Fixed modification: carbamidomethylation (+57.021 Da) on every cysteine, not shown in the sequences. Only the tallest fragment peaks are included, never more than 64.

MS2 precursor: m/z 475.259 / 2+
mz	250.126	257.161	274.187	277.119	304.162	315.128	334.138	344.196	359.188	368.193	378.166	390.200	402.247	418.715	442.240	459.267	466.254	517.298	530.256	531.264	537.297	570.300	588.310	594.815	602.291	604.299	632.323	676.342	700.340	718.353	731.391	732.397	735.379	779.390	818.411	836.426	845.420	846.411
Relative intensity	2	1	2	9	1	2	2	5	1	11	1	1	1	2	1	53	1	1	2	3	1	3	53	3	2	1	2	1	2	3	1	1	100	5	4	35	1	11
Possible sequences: {"LTFEGQVR": "99%"}
Mods: none; Molecular formula: C42H68N12O13; Taxon: Myxococcus xanthus; Observed mass: 948.503 Da; Stretches of unproven order: V7-R8
Annotation: 274.187 [y(2)] | 402.247 [y(3)] | 459.267 [y(4)] | 588.310 [y(5)] | 735.379 [y(6)] | 368.193 [y(6)²⁺] | 836.426 [y(7)] | 418.715 [y(7)²⁺] | 257.161 [y(2)-NH3] | 442.240 [y(4)-NH3] | 570.300 [y(5)-H2O] | 718.353 [y(6)-NH3] | 359.188 [y(6)-H2O²⁺] | 818.411 [y(7)-H2O] | 344.196 [b(3)-H2O] | 530.256 [b(5)-H2O] | 466.254 [precursor-H2O²⁺] | 277.119 [FE internal] | 315.128 [EGQ internal] | 334.138 [FEG internal] | 378.166 [TFE internal]

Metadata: The origin of the sample is Myxococcus xanthus DK 1622. Recorded for this sample: strain: DK1622 background; material: cells. Enzyme used for proteolysis: trypsin. Instrument = Orbitrap Exploris 480; fragmentation = HCD.